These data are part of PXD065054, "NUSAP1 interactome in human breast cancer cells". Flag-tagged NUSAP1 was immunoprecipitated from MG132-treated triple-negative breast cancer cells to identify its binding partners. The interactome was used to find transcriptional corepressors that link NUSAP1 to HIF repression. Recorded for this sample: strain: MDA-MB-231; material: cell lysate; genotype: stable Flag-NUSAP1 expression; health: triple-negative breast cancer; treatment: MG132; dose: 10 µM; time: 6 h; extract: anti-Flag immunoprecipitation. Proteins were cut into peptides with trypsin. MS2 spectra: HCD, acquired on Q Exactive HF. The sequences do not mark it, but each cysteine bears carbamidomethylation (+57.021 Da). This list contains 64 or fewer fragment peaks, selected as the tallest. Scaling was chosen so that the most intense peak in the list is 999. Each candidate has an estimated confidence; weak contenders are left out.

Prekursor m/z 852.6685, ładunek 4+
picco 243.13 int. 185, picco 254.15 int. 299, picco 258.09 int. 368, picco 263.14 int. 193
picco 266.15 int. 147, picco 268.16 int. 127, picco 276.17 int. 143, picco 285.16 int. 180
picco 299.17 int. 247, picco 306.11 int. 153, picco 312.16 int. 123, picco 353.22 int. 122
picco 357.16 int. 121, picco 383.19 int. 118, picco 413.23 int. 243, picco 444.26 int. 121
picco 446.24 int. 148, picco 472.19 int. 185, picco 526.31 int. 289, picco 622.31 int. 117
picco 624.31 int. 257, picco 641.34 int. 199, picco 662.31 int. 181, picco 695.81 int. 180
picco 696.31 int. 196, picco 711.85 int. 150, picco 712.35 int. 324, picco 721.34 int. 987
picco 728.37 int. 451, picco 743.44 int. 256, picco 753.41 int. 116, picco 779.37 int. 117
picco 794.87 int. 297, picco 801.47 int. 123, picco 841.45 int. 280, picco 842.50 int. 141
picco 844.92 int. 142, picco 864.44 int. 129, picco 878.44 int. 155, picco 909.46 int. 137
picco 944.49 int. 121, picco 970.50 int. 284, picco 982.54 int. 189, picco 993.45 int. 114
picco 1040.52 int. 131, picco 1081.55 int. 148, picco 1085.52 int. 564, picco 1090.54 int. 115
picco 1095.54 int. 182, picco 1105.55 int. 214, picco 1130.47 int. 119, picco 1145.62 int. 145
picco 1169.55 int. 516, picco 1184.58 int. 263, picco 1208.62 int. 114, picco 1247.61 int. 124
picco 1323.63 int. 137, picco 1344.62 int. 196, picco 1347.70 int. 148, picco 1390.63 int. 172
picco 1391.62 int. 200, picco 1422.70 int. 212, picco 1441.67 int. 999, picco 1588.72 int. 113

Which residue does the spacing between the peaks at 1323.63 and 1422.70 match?
Gap 99.07: valine (V), residue mass 99.07.

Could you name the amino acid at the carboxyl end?
Arginine, written R.

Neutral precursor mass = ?
With 1.00728 as the proton mass, (m/z − 1.00728) × 4 = 3406.645 Da.

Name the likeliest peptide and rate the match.
TGM[Oxidation]LEELHLEPGVVQGLFPCVDELSDIHTR (prob. 0.99)

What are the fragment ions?
1441.67 [y12], 721.34 [y12++], 1085.52 [y9], 1169.55 [b10], 728.37 [y6], 258.09 [internal-PC], 712.35 [y12-H2O++], 254.15 [internal-PGV], 794.87 [y13++], 526.31 [y4], 970.50 [y8], 841.45 [y7], 1184.58 [y10], 624.31 [y5-NH3], 299.17 [internal-QGL], 413.23 [y3], 1105.55 [b10-CH4SO], 1422.70 [b13], 641.34 [y5], 1344.62 [y11], 472.19 [internal-PCVD], 243.13 [internal-LE], 662.31 [b12++], 285.16 [internal-VQG], 306.11 [b3], 711.85 [b13++], 446.24 [internal-QGLF], 276.17 [y2], 844.92 [b16-H2O++], 1323.63 [b12], 1040.52 [b9], 353.22 [internal-PGVV], 357.16 [internal-PCV], 383.19 [internal-EPGV], 1588.72 [y13]

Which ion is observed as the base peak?
Assignment for m/z 1441.67: y12, i.e. the last 12 residues (PCVDELSDIHTR), charge 1+.

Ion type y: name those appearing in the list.
y2, y3, y4, y5, y6, y7, y8, y9, y10, y11, y12 and y13.

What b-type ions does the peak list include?
b3, b9, b10, b12 and b13.